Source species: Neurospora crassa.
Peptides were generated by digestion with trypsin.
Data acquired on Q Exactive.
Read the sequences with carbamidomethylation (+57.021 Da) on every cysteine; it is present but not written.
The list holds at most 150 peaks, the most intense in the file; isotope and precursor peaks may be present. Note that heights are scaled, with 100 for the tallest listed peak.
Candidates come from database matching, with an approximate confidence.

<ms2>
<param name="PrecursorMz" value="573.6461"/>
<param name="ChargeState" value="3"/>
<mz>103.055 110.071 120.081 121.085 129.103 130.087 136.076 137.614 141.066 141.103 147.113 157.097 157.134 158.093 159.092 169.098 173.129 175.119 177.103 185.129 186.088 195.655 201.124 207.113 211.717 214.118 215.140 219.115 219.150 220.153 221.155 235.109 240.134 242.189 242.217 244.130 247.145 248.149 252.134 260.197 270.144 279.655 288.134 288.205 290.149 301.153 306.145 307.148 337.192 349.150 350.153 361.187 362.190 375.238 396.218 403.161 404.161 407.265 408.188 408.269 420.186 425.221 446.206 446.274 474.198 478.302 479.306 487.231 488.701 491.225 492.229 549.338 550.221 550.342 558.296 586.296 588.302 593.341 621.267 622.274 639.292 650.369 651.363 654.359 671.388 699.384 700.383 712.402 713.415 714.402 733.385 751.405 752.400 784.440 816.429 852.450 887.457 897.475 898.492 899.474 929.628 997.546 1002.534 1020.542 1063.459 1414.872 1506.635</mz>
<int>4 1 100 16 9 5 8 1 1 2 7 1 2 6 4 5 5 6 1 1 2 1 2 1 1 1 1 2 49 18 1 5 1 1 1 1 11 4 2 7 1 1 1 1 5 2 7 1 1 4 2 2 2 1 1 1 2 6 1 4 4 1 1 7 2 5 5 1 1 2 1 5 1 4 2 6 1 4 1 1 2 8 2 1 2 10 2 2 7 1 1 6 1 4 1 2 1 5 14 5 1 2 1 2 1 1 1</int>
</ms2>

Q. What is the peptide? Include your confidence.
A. KGDWVIPATTGFGTLR
Probability: 0.99
Not ruled out: none in contention

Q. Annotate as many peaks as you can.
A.
120.081: immonium F
121.085: immonium F iso1
699.384: b6
650.369: y6
446.274: y4
306.145: internal TGF
586.296: b5
158.093: y1-NH3
751.405: y7
175.119: y1
235.109: b4-H2O++
169.098: b2-NH3
159.092: immonium W
593.341: y5
852.450: y8
252.134: internal PAT-H2O
1020.542: y10
671.388: a6
301.153: b3
700.383: b6 iso1
288.205: y2
487.231: b4
307.148: internal TGF iso1
1002.534: y10-H2O
288.134: internal TGF-H2O
733.385: y7-H2O
215.140: internal TL
270.144: internal PAT